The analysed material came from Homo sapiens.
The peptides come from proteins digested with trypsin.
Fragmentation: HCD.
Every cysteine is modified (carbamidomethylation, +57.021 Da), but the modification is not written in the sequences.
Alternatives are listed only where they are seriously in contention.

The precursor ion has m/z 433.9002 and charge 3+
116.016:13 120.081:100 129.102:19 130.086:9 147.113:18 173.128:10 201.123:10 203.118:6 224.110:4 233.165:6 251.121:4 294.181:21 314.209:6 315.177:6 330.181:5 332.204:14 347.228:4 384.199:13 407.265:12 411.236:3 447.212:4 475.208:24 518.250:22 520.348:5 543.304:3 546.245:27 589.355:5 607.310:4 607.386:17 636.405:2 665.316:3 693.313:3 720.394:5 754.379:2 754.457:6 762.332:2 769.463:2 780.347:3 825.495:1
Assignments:
- y1 +K, 147.113
- y2 +F, 294.181
- y3 +L, 407.265
- y4 +I, 520.348
- y5 +S, 607.386
- y6 +F, 754.457
- b3 +RGT, 315.177
- b4 +C, 475.208
- b5 +A, 546.245
- b6 +F, 693.313
- b7 +S, 780.347
- y1-H2O, 129.102
- y1-NH3, 130.086
- b7-H2O, 762.332
- a4, 447.212
- a5, 518.250
- a6, 665.316
- int. SI-CO, 173.128
- int. SI, 201.123
- int. SIL, 314.209
- immonium F, 120.081
Assignment: RGTCAFSILFK - high, 99%
Theoretical neutral mass: 1298.6805 Da | Error: -1.3 ppm | Intensity explained: 77% | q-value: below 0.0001 | Protein: GTPase-activating protein and VPS9 domain-containing protein 1 (GAPVD1, Q14C86) | Location: 173-183 | Protein's organism: Homo sapiens | Residues whose order the peaks leave open: R1-T3